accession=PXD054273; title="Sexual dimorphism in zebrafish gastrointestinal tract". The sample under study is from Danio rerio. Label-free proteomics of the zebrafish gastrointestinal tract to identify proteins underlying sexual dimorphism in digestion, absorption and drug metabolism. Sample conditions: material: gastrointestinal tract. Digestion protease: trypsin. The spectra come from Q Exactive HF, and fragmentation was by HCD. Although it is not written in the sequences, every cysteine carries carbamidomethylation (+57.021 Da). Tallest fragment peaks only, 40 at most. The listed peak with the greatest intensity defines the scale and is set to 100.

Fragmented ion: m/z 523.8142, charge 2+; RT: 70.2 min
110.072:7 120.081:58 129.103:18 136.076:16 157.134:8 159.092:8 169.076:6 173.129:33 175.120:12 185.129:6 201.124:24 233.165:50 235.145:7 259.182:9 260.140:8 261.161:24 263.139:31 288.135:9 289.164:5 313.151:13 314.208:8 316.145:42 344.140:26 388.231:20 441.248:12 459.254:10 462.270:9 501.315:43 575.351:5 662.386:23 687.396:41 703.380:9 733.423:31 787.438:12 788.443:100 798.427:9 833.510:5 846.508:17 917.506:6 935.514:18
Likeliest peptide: SLLASLSSLR
P(correct): 99%
Formula: C45H83N13O15
Calculated monoisotopic mass: 1045.6132 Da
Explained intensity: 20%
Bond coverage: 6 of 9
Protein match: Uncharacterized protein si:dkey-250d21.1 (si:dkey-250d21.1, A0A8M1RR96)
Species: Danio rerio
Neutral mass: 1045.614 Da
Order taken from the database: S1-L2, S7-L9
What each peak is: 175.120 y1 +R, 462.270 y4 +SSL, 575.351 y5 +L, 662.386 y6 +S, 733.423 y7 +A, 846.508 y8 +L, 201.124 b2 +SL, 314.208 b3 +L, 173.129 a2
Probable co-eluting peptide: LFTWLVNR, charge 2, m/z 524.80; its peaks: 261.161 b2, 289.164 y2, 388.231 y3, 501.315 y4, 687.396 y5, 788.443 y6, 935.514 y7